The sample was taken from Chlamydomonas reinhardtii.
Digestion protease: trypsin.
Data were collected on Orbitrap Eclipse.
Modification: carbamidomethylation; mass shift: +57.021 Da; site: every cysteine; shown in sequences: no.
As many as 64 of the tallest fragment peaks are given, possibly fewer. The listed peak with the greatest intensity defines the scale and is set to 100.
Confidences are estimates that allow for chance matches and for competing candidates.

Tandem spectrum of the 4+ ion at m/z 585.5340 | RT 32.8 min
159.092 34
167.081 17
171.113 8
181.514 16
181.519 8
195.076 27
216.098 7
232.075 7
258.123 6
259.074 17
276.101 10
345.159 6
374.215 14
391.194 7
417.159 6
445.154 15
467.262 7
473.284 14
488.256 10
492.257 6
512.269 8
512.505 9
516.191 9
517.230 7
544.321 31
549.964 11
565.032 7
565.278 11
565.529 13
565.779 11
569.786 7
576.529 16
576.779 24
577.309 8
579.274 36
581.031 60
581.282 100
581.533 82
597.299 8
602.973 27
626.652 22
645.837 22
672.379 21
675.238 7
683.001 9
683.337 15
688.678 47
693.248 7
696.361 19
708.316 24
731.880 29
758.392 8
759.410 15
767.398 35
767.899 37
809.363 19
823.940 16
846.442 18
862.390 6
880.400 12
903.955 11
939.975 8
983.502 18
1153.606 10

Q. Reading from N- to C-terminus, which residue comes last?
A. R, that is, arginine.

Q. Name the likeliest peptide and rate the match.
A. QM(+15.99)WACLAATHGIHSSQAVQAR
Confidence in the match: near certain

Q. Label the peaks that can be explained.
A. imm W 159.092 | internal GI 171.113 | internal SQ 216.098 | internal AC 232.075 | internal WA 258.123 | b2-NH3 259.074 | b2 276.101 | internal ACL 345.159 | y3 374.215 | b3-NH3 445.154 | y4 473.284 | y14 3+ 488.256 | y9 2+ 492.257 | b4-NH3 516.191 | y5 544.321 | y11 2+ 577.309 | p-H2O 4+ 581.031 | p-NH3 4+ 581.282 | p-NH3 4+ isotope 581.533 | y17 3+ 602.973 | y18 3+ 626.652 | y12 2+ 645.837 | y6 672.379 | b5-H2O 675.238 | y19 3+ 688.678 | b5 693.248 | y13 2+ 696.361 | y14 2+ 731.880 | y15-H2O 2+ 758.392 | y7 759.410 | y15 2+ 767.398 | y15 2+ isotope 767.899 | y16 2+ 823.940 | y8 846.442 | y17 2+ 903.955 | y9 983.502 | y11 1153.606

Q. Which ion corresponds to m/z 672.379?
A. Assignment for m/z 672.379: y6, i.e. the last 6 residues (QAVQAR), charge 1+.